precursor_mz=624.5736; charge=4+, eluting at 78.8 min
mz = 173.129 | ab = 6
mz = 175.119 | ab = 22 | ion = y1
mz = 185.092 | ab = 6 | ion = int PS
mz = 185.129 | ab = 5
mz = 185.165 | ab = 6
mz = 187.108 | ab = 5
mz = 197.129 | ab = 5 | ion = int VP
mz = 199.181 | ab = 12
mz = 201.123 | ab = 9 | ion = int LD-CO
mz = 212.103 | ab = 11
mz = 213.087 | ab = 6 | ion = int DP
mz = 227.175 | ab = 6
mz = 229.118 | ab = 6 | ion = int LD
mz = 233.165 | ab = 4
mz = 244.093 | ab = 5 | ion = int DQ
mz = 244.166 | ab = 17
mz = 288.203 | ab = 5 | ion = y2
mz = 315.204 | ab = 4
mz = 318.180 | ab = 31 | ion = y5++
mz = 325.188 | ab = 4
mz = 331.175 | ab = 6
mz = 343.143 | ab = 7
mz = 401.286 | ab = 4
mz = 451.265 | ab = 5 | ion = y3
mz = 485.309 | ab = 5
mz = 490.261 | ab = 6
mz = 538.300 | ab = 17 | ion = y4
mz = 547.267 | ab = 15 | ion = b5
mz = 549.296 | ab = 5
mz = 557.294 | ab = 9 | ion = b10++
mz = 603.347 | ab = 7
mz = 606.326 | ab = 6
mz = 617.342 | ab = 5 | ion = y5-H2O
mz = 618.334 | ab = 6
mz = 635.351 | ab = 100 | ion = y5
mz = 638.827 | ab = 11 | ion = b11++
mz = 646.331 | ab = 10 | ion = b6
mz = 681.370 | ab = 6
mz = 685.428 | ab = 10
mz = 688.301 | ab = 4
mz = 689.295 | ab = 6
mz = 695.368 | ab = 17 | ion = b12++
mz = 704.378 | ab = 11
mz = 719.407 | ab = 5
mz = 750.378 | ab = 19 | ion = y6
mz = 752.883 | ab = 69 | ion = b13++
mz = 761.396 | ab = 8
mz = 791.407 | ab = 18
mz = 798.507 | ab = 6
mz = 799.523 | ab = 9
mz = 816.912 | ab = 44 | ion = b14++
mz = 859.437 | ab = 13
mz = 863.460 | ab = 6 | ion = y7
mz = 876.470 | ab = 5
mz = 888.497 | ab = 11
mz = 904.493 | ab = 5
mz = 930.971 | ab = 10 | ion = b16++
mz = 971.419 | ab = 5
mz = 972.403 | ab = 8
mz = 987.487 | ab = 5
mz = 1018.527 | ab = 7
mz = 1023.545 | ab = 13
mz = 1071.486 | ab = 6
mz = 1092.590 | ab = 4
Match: TRGTMVPVRDYLDQLDPSYLR, 0.99
Modified residues: none
Precursor mass error: +0.6 ppm
Backbone bonds with an ion: 13 of 20
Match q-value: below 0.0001
Species: Myxococcus xanthus

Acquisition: The sample comes from Myxococcus xanthus DK 1622. The sample: strain: DK1622 derivative. Digest: trypsin. The spectra were recorded on Q Exactive.